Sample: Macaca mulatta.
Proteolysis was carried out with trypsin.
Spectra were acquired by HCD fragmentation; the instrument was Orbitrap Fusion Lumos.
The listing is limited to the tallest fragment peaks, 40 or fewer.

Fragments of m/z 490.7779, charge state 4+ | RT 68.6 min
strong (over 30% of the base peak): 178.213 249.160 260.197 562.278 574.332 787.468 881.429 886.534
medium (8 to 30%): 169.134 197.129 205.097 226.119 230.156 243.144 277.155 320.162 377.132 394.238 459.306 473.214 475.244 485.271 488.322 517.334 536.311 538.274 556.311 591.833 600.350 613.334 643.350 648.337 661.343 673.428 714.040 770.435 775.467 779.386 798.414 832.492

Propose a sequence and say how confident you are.
YLNKEIQNAVNGVKEIK
Chance of being right: 0.99

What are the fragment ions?
260.197 = y2 | 517.334 = y4 | 673.428 = y6 | 787.468 = y7 | 394.238 = y7++ | 886.534 = y8 | 536.311 = y10++ | 277.155 = b2 | 648.337 = b5 | 770.435 = y7-NH3 | 591.833 = y11-NH3++ | 249.160 = a2 | 243.144 = int(NK) | 485.271 = int(LNKE)
Probable co-eluting peptide: VGYVSGWGR, charge 2, m/z 490.75; its peaks: 320.162 = b3 | 475.244 = y4 | 562.278 = y5 | 661.343 = y6 | 881.429 = y8